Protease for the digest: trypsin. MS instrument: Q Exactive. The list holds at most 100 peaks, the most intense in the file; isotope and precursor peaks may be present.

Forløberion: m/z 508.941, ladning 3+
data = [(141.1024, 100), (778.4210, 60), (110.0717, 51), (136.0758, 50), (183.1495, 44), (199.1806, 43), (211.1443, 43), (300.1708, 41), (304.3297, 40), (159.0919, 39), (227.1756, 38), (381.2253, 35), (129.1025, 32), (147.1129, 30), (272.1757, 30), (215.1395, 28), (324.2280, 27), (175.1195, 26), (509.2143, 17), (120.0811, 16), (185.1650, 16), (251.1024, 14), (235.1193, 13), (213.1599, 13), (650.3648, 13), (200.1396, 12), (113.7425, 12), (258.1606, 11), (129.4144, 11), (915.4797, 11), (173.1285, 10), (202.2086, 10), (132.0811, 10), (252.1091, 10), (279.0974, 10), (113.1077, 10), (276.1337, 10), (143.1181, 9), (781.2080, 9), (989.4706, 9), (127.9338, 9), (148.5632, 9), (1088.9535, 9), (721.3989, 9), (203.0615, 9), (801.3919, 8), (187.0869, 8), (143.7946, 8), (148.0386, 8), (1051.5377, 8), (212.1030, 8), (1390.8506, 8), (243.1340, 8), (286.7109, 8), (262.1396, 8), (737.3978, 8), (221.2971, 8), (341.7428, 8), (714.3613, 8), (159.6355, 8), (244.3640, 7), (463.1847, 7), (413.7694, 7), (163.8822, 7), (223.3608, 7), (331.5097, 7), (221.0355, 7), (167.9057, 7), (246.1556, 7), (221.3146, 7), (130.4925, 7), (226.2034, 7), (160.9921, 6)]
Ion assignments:
y1: 175.1195
y5: 650.3648
y6: 721.3989
y7: 778.4210
y8: 915.4797
b2: 300.1708
b3-H2O: 381.2253
a2: 272.1757
imm. H: 110.0717
imm. Y: 136.0758
imm. W: 159.0919
Proposed peptides:
  IWVPNHGAVNVYR | very high
Chemical formula: C71H105N21O17
Cleavages seen: 6 of 12
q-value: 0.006
Precursor neutral mass: 1523.801 Da
Stretches of unproven order: I1-W2, V3-N5, V9-Y12